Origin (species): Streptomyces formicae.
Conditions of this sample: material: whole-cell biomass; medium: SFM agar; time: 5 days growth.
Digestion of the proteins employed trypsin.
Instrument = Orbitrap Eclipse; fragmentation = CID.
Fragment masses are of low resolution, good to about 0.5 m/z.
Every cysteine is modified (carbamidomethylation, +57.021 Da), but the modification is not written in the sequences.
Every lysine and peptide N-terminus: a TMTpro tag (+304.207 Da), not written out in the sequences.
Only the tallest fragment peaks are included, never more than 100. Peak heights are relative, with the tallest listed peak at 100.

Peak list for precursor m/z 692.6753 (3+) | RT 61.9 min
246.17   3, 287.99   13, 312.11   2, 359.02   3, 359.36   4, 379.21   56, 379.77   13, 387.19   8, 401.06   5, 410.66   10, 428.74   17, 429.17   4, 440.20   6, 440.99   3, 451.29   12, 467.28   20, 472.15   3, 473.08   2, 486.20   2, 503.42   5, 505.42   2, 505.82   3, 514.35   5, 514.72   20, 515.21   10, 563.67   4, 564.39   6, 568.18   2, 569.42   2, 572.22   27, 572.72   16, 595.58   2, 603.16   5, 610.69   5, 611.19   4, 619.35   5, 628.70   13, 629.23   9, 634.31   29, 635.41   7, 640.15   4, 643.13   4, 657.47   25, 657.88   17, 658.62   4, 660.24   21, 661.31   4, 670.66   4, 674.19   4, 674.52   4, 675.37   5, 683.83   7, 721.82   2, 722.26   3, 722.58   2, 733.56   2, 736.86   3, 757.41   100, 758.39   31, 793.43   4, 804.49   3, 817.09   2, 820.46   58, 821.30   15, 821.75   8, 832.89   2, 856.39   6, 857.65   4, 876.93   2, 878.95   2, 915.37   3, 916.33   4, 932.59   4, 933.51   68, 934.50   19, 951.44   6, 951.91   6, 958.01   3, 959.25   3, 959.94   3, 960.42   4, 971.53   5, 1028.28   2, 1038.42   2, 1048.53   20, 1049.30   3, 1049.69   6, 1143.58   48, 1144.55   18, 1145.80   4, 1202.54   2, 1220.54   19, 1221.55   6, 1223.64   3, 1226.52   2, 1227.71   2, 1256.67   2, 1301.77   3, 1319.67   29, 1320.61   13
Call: AEEWIN[Deamidated]GDVPGYQHR
Confidence: secure
Alternatives: n/a
Chemical formula: C86[13C]7H135N23[15N]2O29
Calculated mass: 2075.0033 Da
Matched intensity: 67%
Protein: Nucleic acid/nucleotide deaminase of polymorphic system toxin (KY5_3319c, A0A291QA14)
Precursor neutral mass: 2075.004 Da
Stretches of unproven order: A1-E2, P10-Y12
Fragment assignments:
ion	m/z
y6	757.41
b5	933.51
b4	820.46
y6 2+	379.21
y10	1143.58
y6 isotope	758.39
b3	634.31
b9	1319.67
y10 2+	572.22
y5 or b9 2+	660.24
b6	1048.53
b5 2+	467.28
y9 2+	514.72
b8	1220.54
b5 isotope	934.50
y10 isotope	1144.55
y7 2+	428.74
b4 isotope	821.30
b9 isotope	1320.61
y11 2+	628.70
b3 isotope	635.41
y3	440.20
y7	856.39
b14 2+	951.44
b8 isotope	1221.55
y8	971.53
y2	312.11
b8-H2O	1202.54
y8 2+	486.20
b2	505.42
y12 2+	721.82
y11	1256.67